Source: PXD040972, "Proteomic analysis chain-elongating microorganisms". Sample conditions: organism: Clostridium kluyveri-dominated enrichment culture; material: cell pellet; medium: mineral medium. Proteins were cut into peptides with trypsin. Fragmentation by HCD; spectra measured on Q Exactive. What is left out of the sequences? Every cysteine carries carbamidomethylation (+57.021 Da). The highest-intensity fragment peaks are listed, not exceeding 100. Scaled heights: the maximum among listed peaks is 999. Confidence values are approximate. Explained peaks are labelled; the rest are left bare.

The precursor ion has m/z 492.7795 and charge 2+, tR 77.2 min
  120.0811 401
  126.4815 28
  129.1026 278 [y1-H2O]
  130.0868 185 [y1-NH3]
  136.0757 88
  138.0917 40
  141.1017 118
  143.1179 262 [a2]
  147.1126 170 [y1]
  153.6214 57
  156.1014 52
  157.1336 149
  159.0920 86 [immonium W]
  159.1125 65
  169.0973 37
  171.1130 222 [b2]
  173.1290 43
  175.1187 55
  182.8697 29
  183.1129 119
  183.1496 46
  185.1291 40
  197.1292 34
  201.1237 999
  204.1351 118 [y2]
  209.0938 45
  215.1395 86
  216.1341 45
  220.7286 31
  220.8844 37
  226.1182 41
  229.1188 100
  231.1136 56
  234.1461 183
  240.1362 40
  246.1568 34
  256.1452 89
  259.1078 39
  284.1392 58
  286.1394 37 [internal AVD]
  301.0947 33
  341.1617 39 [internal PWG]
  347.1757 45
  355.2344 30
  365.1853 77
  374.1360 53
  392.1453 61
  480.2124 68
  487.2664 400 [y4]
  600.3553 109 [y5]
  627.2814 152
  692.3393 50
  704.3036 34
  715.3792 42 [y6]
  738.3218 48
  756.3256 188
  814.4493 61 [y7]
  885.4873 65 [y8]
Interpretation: VAVDLPWGK (0.99)
Modified residues: none | Theoretical neutral mass: 983.5440 Da | Error: +0.4 ppm | Intensity explained: 33% | Backbone bonds with an ion: 7 of 8 | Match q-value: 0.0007 | Measured neutral mass: 983.544 Da